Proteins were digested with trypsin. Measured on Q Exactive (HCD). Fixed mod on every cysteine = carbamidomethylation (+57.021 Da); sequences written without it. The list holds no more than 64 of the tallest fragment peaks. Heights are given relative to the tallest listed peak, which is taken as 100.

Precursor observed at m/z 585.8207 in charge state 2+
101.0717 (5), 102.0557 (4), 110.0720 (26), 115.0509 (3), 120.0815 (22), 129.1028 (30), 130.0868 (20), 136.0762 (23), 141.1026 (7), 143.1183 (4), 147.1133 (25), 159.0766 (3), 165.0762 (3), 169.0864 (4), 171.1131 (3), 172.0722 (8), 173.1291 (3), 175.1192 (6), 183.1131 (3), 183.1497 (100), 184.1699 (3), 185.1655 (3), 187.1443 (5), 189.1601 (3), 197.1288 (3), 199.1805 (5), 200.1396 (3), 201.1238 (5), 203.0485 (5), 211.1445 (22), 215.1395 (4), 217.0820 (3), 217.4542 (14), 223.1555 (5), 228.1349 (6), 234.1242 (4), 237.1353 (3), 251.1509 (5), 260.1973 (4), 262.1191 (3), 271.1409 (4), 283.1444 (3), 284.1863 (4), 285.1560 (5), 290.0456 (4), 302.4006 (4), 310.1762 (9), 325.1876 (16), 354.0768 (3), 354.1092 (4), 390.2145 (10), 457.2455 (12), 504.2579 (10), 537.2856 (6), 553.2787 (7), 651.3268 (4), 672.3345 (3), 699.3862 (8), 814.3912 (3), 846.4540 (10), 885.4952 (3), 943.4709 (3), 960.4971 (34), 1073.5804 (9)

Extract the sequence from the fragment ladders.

Precursor m/z = 585.8207, charge = 2+, neutral mass = 1169.627 Da.

y ladder as read from the C-terminus, with water plus a proton (19.018) as the base:
y1 147.1133: +128.0955 = K
y2 310.1762: +163.0629 = Y
y3 457.2455: +147.0693 = F
y? 699.3862: +242.1407 = perhaps E + L/I, or K + N (order unknown)
y? 846.4540: +147.0678 = F
y? 960.4971: +114.0431 = N
y? 1073.5804: +113.0833 = L/I
Spacing between the final y ion and MH+: 97.05 = P

b series (read from the N-terminus; start 1.007, a proton):
b2 211.1445: +210.1372 = perhaps L/I + P (order unknown)
b3 325.1876: +114.0431 = N

The steps fix PLNF{242.1407}FYK, where a mass stands for residues that they leave open. I and L are not distinguished.

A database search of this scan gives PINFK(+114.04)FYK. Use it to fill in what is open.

K(+114.04) accounts for the 242.1407 gap (calc. 242.138).
Calculated mass 1169.623 Da; observed 1169.627 Da.

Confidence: confident
Interpreted peaks: 147.1133 is y_1; 310.1762 is y_2; 457.2455 is y_3; 699.3862 is y_4; 846.4540 is y_5; 960.4971 is y_6; 1073.5804 is y_7; 211.1445 is b_2; 325.1876 is b_3; 129.1028 is y_1-18; 130.0868 is y_1-17; 943.4709 is y_6-17; 504.2579 is b_7-17^2; 183.1497 is a_2; 200.1396 is int. IN-28; 228.1349 is int. IN; 234.1242 is int. NF-28; 262.1191 is int. NF; 390.2145 is int. FK(+114.04); 537.2856 is int. FK(+114.04)F; 553.2787 is int. K(+114.04)FY; 651.3268 is int. NFK(+114.04)F; 120.0815 is imm(F); 136.0762 is imm(Y)